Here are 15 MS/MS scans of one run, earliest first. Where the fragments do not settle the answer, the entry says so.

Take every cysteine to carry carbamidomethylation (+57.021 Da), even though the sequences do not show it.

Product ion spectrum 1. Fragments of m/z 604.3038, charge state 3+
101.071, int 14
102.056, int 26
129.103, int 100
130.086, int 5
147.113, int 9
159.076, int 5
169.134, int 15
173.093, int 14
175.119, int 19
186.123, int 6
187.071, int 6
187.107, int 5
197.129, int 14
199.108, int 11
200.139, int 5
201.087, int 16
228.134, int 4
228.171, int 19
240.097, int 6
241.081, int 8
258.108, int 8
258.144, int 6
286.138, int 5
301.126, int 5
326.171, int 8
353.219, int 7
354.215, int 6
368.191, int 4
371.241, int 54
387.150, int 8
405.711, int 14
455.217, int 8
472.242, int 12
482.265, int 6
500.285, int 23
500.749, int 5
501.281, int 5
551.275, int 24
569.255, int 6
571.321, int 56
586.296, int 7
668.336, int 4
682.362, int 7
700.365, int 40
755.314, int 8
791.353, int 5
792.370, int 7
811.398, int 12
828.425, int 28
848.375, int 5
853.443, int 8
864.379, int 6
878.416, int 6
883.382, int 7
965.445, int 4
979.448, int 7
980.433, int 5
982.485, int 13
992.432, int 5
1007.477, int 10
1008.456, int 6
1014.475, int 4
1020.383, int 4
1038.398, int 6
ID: VKPVEENGEQEAEPVR isolated at M+1
ID confidence: secure
Modified residues: none | Explained intensity: 57% | Bond coverage: 8 of 15
Fragment assignments: 101.071 (immonium Q); 102.056 (immonium E); 159.076 (int GE-CO); 169.134 (int PV-CO); 173.093 (int EA-CO); 175.119 (y_1); 186.123 (y_3^2); 187.071 (int GE); 197.129 (int PV); 201.087 (int EA); 228.171 (b_2); 240.097 (int EQ-H2O); 258.108 (int EQ); 326.171 (int PVE); 354.215 (y_3-NH3); 371.241 (y_3); 387.150 (int EQE); 405.711 (y_7-H2O^2); 455.217 (int PVEE); 500.285 (y_4); 569.255 (int PVEEN); 571.321 (y_5); 700.365 (y_6); 811.398 (y_7-NH3); 828.425 (y_7); 853.443 (b_8); 982.485 (b_9)

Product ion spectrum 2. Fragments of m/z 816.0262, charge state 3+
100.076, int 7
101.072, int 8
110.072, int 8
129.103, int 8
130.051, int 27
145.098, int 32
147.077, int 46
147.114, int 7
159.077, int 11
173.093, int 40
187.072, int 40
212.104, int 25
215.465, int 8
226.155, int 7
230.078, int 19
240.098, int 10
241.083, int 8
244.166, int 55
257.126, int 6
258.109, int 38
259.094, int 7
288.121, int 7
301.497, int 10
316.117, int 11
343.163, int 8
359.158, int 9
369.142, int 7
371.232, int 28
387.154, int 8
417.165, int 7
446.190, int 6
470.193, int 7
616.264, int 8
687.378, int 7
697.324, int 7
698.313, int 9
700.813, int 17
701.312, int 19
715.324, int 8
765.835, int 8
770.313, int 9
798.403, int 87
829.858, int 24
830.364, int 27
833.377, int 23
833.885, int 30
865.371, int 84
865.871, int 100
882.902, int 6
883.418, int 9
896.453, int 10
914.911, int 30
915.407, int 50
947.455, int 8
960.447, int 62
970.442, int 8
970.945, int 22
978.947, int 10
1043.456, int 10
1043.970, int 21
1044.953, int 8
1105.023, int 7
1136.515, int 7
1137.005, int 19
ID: ATGEEQVAEESESHPSEGM(+15.99)AQPK isolated at M+2
ID confidence: secure
Modified residues: oxidation on M19 | Explained intensity: 61% | Bond coverage: 11 of 22
Fragment assignments: 101.072 (immonium Q); 110.072 (immonium H); 129.103 (y_1-H2O); 145.098 (a_2); 147.114 (y_1); 173.093 (b_2); 212.104 (b_3-H2O); 226.155 (y_2-H2O); 244.166 (y_2); 288.121 (int TGE); 316.117 (int GEE); 359.158 (b_4); 369.142 (int EEQ-H2O); 387.154 (int EEQ); 417.165 (int TGEE); 470.193 (b_5-H2O); 616.264 (b_6); 697.324 (b_7-H2O); 698.313 (b_7-NH3); 700.813 (y_13^2); 701.312 (y_13^2 iso1); 715.324 (b_7); 829.858 (y_15^2); 830.364 (y_15^2 iso1); 833.377 (y_16-CH4SO^2); 833.885 (y_16-CH4SO^2 iso1); 865.371 (y_16^2); 865.871 (y_16^2 iso1); 896.453 (y_9-CH4SO); 914.911 (y_17^2); 915.407 (b_9); 960.447 (y_9); 978.947 (y_18^2); 1043.456 (y_19^2)

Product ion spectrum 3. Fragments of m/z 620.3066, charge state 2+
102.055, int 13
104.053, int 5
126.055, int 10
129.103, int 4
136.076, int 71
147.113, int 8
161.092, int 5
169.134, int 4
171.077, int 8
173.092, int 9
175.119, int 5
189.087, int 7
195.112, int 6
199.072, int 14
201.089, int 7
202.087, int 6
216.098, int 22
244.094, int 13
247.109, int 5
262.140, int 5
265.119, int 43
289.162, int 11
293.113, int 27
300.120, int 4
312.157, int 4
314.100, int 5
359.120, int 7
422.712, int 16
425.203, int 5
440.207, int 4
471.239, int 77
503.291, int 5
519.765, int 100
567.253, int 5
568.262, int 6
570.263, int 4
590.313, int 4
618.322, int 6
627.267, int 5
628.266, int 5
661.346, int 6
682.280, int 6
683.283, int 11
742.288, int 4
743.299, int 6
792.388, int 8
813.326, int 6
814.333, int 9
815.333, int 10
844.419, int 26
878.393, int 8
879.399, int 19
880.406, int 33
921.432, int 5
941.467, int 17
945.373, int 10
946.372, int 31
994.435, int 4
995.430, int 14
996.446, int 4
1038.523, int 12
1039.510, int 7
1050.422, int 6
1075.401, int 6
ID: AEPPPEDVTAGR isolated at M+1
ID confidence: secure
Modified residues: none | Explained intensity: 35% | Bond coverage: 6 of 11
Fragment assignments: 102.055 (immonium E); 173.092 (a_2); 175.119 (y_1); 201.089 (b_2); 422.712 (y_8^2); 471.239 (y_9^2); 503.291 (y_5); 519.765 (y_10^2); 618.322 (y_6); 844.419 (y_8); 941.467 (y_9); 1038.523 (y_10)

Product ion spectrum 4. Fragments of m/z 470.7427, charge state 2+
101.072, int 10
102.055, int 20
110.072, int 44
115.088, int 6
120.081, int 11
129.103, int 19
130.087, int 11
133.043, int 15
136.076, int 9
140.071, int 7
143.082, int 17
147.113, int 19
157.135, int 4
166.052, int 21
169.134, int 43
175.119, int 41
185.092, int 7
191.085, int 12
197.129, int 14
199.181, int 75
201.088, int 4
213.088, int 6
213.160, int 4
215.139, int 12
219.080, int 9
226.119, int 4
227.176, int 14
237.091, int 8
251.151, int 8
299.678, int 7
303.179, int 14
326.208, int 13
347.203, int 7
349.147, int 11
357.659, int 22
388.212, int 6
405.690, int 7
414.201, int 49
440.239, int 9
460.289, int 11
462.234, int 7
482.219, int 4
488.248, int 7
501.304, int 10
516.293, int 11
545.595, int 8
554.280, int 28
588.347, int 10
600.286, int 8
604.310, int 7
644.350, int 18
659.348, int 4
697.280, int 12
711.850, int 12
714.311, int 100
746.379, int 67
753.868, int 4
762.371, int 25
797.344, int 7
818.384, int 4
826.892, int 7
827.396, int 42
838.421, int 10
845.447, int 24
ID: ILCNHQR
ID confidence: favoured
Alternative assignments: LLCNHQR, outside chance; IICNHQR, outside chance
Leucine and isoleucine cannot be told apart here.
Fragment assignments (top candidate): 101.072 (immonium Q); 110.072 (immonium H); 133.043 (immonium C(cam)); 175.119 (y_1); 199.181 (a_2); 227.176 (b_2); 303.179 (y_2); 349.147 (y_5-NH3^2); 357.659 (y_5^2); 405.690 (y_6-NH3^2); 414.201 (y_6^2); 440.239 (y_3); 462.234 (prec-NH3^2); 554.280 (y_4); 697.280 (y_5-NH3); 714.311 (y_5); 827.396 (y_6)

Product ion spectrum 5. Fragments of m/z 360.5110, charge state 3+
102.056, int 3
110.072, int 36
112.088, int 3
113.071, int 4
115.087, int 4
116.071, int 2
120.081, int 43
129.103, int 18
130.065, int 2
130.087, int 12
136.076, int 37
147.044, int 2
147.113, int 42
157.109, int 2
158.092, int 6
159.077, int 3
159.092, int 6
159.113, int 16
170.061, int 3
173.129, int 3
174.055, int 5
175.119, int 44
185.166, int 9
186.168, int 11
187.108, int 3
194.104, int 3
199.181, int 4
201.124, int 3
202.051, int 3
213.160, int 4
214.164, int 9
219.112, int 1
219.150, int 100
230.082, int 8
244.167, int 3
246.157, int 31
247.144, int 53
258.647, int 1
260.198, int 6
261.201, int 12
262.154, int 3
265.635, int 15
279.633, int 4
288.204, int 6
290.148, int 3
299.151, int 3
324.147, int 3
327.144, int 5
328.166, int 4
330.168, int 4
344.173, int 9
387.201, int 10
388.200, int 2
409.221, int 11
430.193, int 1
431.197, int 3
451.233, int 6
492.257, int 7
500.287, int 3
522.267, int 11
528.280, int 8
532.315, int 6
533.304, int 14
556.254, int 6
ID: HWPHAFER
ID confidence: uncertain
Fragment assignments: 102.056 (immonium E); 110.072 (immonium H); 112.088 (immonium R-NH3); 120.081 (immonium F); 157.109 (y_1-H2O); 158.092 (y_1-NH3); 159.092 (immonium W); 175.119 (y_1); 279.633 (b_4^2); 324.147 (b_2); 330.168 (y_5^2); 451.233 (y_3); 522.267 (y_4)

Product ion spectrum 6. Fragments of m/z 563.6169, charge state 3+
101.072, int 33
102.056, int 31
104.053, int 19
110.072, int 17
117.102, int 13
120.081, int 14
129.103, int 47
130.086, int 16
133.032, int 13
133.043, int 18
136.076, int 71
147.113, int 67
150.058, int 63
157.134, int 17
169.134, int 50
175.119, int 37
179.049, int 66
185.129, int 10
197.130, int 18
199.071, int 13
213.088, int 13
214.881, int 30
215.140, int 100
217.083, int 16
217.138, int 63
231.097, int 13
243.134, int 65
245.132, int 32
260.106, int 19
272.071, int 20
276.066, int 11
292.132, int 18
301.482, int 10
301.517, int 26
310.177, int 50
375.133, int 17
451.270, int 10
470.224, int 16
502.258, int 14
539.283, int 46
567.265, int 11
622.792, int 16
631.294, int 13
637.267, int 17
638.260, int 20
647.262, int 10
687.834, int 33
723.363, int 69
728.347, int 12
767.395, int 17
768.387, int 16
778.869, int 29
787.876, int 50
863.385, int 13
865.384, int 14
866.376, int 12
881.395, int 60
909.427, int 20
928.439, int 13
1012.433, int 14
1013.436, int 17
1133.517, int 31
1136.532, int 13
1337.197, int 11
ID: IEALQSHENEQVYK isolated at M+1
ID confidence: secure
Modified residues: none | Explained intensity: 43% | Bond coverage: 8 of 13
Fragment assignments: 101.072 (immonium Q); 102.056 (immonium E); 110.072 (immonium H); 129.103 (y_1-H2O); 130.086 (y_1-NH3); 136.076 (immonium Y); 147.113 (y_1); 215.140 (a_2); 243.134 (b_2); 310.177 (y_2); 567.265 (y_9^2); 631.294 (y_10^2); 687.834 (y_11^2); 723.363 (y_12^2); 778.869 (y_13-H2O^2); 787.876 (y_13^2); 909.427 (y_7); 1133.517 (y_9)

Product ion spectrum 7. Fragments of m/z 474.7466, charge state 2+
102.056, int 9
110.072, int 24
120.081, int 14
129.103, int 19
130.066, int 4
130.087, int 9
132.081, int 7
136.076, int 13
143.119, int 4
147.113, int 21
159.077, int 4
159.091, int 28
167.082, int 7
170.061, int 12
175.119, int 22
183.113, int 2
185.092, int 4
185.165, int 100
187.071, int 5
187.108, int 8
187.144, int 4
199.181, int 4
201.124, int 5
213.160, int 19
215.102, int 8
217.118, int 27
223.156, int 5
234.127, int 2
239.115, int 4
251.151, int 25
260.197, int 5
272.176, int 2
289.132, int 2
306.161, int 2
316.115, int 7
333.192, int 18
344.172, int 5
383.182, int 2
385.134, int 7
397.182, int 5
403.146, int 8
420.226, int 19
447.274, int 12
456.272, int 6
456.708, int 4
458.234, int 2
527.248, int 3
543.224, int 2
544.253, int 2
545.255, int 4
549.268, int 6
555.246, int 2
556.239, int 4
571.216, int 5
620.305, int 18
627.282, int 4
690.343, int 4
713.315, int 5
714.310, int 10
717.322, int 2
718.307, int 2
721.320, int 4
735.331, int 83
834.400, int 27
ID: LVDAESWK isolated at M+1
ID confidence: secure
Modified residues: none | Explained intensity: 59% | Bond coverage: 7 of 7
Fragment assignments: 102.056 (immonium E); 129.103 (y_1-H2O); 130.087 (y_1-NH3); 147.113 (y_1); 159.077 (int DA-CO); 159.091 (immonium W); 185.165 (a_2); 187.071 (int DA); 187.108 (int VD-CO); 213.160 (b_2); 215.102 (int VD); 316.115 (int DAE); 333.192 (y_2); 403.146 (int DAES); 420.226 (y_3); 549.268 (y_4); 620.305 (y_5); 717.322 (y_6-H2O); 718.307 (y_6-NH3); 735.331 (y_6); 834.400 (y_7)

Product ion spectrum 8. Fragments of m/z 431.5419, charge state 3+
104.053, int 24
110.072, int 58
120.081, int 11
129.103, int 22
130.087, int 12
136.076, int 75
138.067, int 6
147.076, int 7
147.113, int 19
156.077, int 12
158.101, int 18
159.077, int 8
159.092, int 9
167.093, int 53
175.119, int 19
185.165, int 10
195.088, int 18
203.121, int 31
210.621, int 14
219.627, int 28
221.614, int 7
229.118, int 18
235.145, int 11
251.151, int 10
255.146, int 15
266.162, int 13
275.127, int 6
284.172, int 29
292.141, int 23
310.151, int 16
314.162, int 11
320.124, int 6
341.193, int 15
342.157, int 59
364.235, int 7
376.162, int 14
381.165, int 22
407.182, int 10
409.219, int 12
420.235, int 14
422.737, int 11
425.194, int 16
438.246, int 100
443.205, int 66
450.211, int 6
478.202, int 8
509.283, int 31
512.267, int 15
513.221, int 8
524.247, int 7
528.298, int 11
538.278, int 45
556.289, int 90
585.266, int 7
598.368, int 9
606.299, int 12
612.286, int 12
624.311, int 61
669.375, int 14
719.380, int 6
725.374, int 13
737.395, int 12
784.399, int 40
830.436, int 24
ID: MVSSYLVHHGY
ID confidence: favoured
Fragment assignments: 104.053 (immonium M); 110.072 (immonium H); 136.076 (immonium Y); 203.121 (a_2); 376.162 (y_3); 513.221 (y_4); 612.286 (y_5); 725.374 (y_6)

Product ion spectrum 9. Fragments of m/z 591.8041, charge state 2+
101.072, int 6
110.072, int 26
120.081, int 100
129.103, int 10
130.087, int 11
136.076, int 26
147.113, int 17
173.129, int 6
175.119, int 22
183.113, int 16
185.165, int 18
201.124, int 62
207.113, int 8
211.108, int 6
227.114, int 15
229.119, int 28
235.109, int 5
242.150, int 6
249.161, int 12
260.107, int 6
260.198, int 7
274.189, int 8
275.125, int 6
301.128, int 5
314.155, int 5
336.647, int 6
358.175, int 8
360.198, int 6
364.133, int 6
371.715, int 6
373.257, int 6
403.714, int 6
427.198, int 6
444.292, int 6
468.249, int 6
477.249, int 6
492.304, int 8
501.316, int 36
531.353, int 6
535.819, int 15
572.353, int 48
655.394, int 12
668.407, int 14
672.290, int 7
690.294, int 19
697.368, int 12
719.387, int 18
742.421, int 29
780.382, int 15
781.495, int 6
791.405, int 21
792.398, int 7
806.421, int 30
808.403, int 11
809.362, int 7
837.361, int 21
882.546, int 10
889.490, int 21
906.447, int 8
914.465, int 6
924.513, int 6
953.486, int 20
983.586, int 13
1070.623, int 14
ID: EVFSM(+15.99)AGAVVR isolated at M+1
ID confidence: secure
Modified residues: oxidation on M5 | Explained intensity: 53% | Bond coverage: 9 of 10
Fragment assignments: 120.081 (immonium F); 175.119 (y_1); 201.124 (a_2); 207.113 (int FS-CO); 211.108 (b_2-H2O); 229.119 (b_2); 235.109 (int FS); 274.189 (y_2); 358.175 (b_3-H2O); 360.198 (y_7^2); 371.715 (y_8-CH4SO^2); 373.257 (y_3); 403.714 (y_8^2); 444.292 (y_4); 477.249 (y_9^2); 501.316 (y_5); 572.353 (y_6); 655.394 (y_7-CH4SO); 719.387 (y_7); 742.421 (y_8-CH4SO); 806.421 (y_8); 889.490 (y_9-CH4SO); 953.486 (y_9)

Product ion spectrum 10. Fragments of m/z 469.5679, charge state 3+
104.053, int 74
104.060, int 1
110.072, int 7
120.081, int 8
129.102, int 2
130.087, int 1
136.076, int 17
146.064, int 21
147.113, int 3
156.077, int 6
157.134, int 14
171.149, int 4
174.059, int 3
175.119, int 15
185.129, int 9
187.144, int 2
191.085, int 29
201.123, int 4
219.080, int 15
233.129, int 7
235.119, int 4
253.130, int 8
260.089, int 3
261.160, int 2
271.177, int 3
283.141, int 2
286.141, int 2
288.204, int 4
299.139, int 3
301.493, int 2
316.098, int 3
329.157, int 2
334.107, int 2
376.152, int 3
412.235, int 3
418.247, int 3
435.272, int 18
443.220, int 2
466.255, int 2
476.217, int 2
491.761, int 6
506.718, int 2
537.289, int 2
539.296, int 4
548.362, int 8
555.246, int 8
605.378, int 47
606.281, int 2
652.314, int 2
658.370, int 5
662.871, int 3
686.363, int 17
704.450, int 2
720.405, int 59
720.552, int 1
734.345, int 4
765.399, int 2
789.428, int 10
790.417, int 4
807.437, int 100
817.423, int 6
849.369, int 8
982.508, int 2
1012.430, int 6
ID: ALLPYDQYMHR
ID confidence: probable
Modified residues: none | Explained intensity: 28% | Bond coverage: 8 of 10 | Cleavage: one end was not made by the enzyme
Fragment assignments: 104.053 (immonium M); 110.072 (immonium H); 136.076 (immonium Y); 157.134 (a_2); 175.119 (y_1); 185.129 (b_2); 376.152 (int PYD); 443.220 (y_3); 506.718 (y_7^2); 555.246 (y_8^2); 606.281 (y_4); 734.345 (y_5); 849.369 (y_6); 1012.430 (y_7)

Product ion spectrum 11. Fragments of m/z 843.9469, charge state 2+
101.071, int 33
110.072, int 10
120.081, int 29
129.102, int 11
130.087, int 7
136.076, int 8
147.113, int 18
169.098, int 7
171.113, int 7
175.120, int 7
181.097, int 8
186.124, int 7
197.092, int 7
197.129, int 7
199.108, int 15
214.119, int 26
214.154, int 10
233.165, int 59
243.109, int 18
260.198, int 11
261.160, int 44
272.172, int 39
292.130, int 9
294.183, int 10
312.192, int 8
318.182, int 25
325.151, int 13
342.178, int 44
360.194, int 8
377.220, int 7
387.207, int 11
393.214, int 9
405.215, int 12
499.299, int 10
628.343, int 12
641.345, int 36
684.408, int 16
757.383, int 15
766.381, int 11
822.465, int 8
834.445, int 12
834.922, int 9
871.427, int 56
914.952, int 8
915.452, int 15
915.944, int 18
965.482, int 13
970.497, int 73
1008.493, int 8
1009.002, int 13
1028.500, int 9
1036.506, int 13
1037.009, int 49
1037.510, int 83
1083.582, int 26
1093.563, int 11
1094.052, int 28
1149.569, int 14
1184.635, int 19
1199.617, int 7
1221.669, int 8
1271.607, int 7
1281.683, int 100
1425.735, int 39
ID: LFGSPTIVNEENIPR isolated at M+1
ID confidence: secure
Modified residues: none | Explained intensity: 56% | Bond coverage: 12 of 14
Fragment assignments: 120.081 (immonium F); 171.113 (int PT-CO); 175.120 (y_1); 181.097 (int PT-H2O); 186.124 (int VN-CO); 199.108 (int PT); 214.119 (int VN); 233.165 (a_2); 261.160 (b_2); 272.172 (y_2); 292.130 (int FGS); 294.183 (int PTI-H2O); 312.192 (int PTI); 318.182 (b_3); 377.220 (a_4); 387.207 (b_4-H2O); 405.215 (b_4); 499.299 (y_4); 628.343 (y_5); 641.345 (y_11^2); 757.383 (y_6); 834.445 (prec-H2O^2); 871.427 (y_7); 970.497 (y_8); 1083.582 (y_9); 1184.635 (y_10); 1281.683 (y_11); 1425.735 (y_13)

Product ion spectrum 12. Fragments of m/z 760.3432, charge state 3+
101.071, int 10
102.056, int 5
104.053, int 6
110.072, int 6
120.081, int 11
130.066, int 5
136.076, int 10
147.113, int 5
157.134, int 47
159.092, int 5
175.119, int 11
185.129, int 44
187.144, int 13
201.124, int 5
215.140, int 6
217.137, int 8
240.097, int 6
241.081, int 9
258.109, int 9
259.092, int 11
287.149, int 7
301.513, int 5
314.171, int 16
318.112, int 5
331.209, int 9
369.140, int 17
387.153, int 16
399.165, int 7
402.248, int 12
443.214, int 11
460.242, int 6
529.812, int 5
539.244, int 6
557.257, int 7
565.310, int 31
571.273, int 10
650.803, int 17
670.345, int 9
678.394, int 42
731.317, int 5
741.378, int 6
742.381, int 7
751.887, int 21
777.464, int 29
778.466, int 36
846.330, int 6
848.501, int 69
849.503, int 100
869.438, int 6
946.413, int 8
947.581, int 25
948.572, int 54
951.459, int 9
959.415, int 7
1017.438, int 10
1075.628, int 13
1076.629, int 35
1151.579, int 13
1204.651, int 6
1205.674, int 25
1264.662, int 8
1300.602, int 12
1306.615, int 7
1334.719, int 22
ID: QWTMMEGLPSVASQDANM(+15.99)HK isolated at M+2
ID confidence: probable
Modified residues: oxidation on M18 | Explained intensity: 11% | Bond coverage: 5 of 19
Fragment assignments: 101.071 (a_1); 102.056 (immonium E); 104.053 (immonium M); 110.072 (immonium H); 147.113 (y_1); 159.092 (immonium W); 287.149 (a_2); 399.165 (b_3-NH3); 650.803 (y_12^2); 731.317 (y_6); 846.330 (b_7-H2O); 946.413 (y_8); 959.415 (b_8-H2O); 1017.438 (y_9); 1300.602 (y_12)

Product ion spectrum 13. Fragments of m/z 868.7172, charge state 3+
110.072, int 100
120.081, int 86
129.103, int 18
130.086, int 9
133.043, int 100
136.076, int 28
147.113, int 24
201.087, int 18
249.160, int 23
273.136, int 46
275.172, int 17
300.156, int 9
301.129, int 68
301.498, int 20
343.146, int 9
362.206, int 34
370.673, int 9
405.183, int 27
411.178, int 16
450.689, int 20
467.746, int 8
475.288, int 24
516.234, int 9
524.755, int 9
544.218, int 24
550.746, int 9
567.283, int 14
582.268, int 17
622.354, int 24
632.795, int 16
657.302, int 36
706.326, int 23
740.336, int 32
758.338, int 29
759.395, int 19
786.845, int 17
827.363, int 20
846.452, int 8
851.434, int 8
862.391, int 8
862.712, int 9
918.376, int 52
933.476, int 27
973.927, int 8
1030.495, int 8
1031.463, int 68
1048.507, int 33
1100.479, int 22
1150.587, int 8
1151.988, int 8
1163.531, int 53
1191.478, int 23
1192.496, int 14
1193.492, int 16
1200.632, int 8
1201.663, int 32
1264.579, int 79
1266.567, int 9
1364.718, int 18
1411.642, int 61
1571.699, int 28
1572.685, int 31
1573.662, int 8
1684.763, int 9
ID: HYQDLTCLCFTDDSSHFLSGAK isolated at M+2
ID confidence: secure
Modified residues: only the fixed ones | Explained intensity: 76% | Bond coverage: 17 of 21
Fragment assignments: 110.072 (immonium H); 120.081 (immonium F); 129.103 (y_1-H2O); 130.086 (y_1-NH3); 133.043 (immonium C(cam)); 136.076 (immonium Y); 147.113 (y_1); 273.136 (a_2); 275.172 (y_3); 301.129 (b_2); 362.206 (y_4); 370.673 (b_6-H2O^2); 411.178 (b_3-H2O); 450.689 (b_7-H2O^2); 475.288 (y_5); 516.234 (b_8^2); 524.755 (y_10^2); 544.218 (b_4); 582.268 (y_11^2); 622.354 (y_6); 632.795 (y_12^2); 657.302 (b_5); 706.326 (y_13^2); 740.336 (b_6-H2O); 758.338 (b_6); 846.452 (y_8); 918.376 (b_7); 933.476 (y_9); 1030.495 (y_10-H2O); 1031.463 (b_8); 1048.507 (y_10); 1163.531 (y_11); 1191.478 (b_9); 1264.579 (y_12); 1411.642 (y_13); 1571.699 (y_14); 1684.763 (y_15)

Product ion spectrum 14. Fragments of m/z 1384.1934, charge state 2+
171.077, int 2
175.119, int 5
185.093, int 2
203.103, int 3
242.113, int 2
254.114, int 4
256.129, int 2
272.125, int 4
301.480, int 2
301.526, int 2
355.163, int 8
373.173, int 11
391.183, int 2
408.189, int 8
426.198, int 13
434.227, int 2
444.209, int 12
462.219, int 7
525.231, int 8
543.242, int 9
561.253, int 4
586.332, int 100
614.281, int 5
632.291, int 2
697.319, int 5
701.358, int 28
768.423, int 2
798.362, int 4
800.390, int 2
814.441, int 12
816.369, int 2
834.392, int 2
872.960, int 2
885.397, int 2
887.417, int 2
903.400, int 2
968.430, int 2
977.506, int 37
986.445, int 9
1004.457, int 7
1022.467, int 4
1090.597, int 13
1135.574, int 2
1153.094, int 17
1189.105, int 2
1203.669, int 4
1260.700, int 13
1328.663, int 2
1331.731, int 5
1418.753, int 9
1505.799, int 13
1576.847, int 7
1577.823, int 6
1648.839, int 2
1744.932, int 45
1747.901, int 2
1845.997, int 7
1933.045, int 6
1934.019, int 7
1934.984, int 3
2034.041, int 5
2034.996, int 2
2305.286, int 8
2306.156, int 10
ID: TTSTAPSSTSTPAASSAGLIYIDPSNLR isolated at M+1
ID confidence: secure
Modified residues: none | Explained intensity: 73% | Bond coverage: 19 of 27
Fragment assignments: 175.119 (y_1); 185.093 (b_2-H2O); 203.103 (b_2); 256.129 (int APS); 272.125 (b_3-H2O); 373.173 (b_4-H2O); 391.183 (b_4); 434.227 (a_5); 444.209 (b_5-H2O); 462.219 (b_5); 561.253 (int PSSTST); 586.332 (y_5); 701.358 (y_6); 814.441 (y_7); 816.369 (b_9-H2O); 834.392 (b_9); 872.960 (y_17^2); 903.400 (b_10-H2O); 977.506 (y_8); 1004.457 (b_11-H2O); 1022.467 (b_11); 1090.597 (y_9); 1153.094 (y_23^2); 1203.669 (y_10); 1260.700 (y_11); 1331.731 (y_12); 1418.753 (y_13); 1505.799 (y_14); 1576.847 (y_15); 1744.932 (y_17); 1845.997 (y_18); 2034.041 (y_20)

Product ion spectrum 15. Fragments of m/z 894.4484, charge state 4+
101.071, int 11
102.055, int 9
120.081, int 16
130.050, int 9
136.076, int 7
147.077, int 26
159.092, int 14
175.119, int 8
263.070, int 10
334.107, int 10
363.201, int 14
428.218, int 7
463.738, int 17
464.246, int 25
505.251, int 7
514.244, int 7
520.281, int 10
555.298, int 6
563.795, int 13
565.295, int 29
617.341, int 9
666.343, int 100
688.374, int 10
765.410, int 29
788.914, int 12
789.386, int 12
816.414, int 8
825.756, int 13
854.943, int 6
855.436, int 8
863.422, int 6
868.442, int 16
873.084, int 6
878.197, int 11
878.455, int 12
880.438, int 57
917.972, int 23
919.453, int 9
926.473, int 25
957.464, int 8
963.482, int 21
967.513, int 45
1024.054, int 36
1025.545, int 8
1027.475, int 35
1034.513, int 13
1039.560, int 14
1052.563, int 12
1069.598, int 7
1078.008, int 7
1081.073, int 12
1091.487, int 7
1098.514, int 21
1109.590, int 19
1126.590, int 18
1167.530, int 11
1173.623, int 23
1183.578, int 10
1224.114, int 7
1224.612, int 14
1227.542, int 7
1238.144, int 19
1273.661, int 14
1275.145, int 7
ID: TERPVNSAALSPIFDHVVLGGGQEAM(+15.99)DVTTTSTR isolated at M+2
ID confidence: secure
Modified residues: oxidation on M26 | Explained intensity: 79% | Bond coverage: 21 of 33
Fragment assignments: 101.071 (immonium Q); 102.055 (immonium E); 120.081 (immonium F); 175.119 (y_1); 263.070 (int M(+15.99)D); 334.107 (int AM(+15.99)D); 363.201 (y_3); 428.218 (b_8^2); 463.738 (b_9^2); 464.246 (y_4); 514.244 (y_9^2); 520.281 (b_10^2); 563.795 (b_11^2); 565.295 (y_5); 666.343 (y_6); 765.410 (y_7); 816.414 (y_23^3); 825.756 (b_24^3); 855.436 (b_8); 863.422 (y_8-NH3); 868.442 (b_16^2); 880.438 (y_8); 917.972 (b_17^2); 919.453 (y_18^2); 926.473 (b_9); 963.482 (y_9-CH4SO); 967.513 (b_18^2); 1024.054 (b_19^2); 1027.475 (y_9); 1034.513 (y_10-CH4SO); 1039.560 (b_10); 1052.563 (b_20^2); 1081.073 (b_21^2); 1098.514 (y_10); 1109.590 (b_22^2); 1126.590 (b_11); 1173.623 (b_23^2); 1224.114 (y_23^2); 1224.612 (y_23^2 iso1); 1227.542 (y_11); 1238.144 (b_24^2); 1273.661 (b_25^2)

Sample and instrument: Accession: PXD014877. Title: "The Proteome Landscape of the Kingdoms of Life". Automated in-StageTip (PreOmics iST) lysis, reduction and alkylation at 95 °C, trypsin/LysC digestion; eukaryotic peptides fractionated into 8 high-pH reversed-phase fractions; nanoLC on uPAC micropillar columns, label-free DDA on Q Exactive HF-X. Sample details: organism: Gallus gallus; fraction: high-pH fraction 7. Proteins were cut into peptides with trypsin. Fragmentation method: HCD.